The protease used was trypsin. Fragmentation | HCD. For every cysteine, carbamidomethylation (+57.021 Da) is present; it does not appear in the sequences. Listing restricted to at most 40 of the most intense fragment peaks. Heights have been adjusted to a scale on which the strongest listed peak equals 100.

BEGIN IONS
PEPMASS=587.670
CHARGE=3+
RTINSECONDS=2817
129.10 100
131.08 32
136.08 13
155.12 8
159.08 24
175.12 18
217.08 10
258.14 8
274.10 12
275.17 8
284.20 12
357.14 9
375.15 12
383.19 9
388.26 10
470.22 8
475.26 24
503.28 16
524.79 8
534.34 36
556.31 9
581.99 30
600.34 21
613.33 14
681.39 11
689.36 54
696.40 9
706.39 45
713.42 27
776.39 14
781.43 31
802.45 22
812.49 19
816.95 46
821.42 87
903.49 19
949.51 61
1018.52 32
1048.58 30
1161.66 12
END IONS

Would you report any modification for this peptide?
Negative.

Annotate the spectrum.
  175.12 y_1 +R
  534.34 y_4 +FLV
  706.39 y_6 +GD
  821.42 y_7 +D
  949.51 y_8 +K
  475.26 y_8^2
  1048.58 y_9 +V
  524.79 y_9^2
  1161.66 y_10 +L
  681.39 y_12^2 +SL
  781.43 y_14^2 +AE
  816.95 y_15^2 +A
  600.34 b_6
  713.42 b_7 +L
  812.49 b_8 +V
  689.36 y_6-17
  383.19 b_4-17
  470.22 b_5-17
  696.40 b_7-17
  581.99 precursor-17^3
  217.08 ES internal

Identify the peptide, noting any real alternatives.
KAAESLLVKDGDFLVR
Certainty: near certain

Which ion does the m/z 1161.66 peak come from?
The peak at m/z 1161.66 comes from y_10, that is, the last 10 residues (LVKDGDFLVR), charge 1+.

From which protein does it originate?
SHC-transforming protein 4 (SHC4, Q6S5L8), residues 534 to 549.

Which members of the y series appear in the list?
y1, y4, y6, y7, y8, y9, y10, y12, y14 and y15.